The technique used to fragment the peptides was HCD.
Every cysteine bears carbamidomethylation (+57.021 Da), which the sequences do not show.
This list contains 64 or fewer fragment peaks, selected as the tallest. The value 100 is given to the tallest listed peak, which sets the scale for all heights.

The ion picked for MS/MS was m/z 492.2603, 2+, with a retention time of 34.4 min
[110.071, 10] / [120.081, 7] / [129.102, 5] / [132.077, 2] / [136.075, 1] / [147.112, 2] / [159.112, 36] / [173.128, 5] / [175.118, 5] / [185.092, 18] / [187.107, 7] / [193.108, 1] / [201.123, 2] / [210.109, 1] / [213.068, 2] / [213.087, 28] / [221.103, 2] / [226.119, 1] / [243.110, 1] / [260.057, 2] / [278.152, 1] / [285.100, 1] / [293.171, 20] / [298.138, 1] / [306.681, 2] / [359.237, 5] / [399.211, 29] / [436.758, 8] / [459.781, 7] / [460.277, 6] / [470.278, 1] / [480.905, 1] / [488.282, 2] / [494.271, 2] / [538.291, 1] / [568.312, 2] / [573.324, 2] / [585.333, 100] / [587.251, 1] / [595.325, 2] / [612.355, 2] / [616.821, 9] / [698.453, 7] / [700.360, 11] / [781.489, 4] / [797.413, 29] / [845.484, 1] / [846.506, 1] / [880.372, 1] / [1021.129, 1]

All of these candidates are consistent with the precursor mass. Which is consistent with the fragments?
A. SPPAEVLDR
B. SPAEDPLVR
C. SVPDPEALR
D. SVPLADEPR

Result: C, SVPDPEALR.

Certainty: confident, 99%
Peak labels: 159.112 -> a2, 175.118 -> y1, 185.092 -> PD-CO internal, 187.107 -> b2, 213.087 -> PD internal, 293.171 -> y5^2, 298.138 -> PEA internal, 359.237 -> y3, 399.211 -> y7^2, 488.282 -> y4, 568.312 -> y5-NH3, 585.333 -> y5, 700.360 -> y6, 797.413 -> y7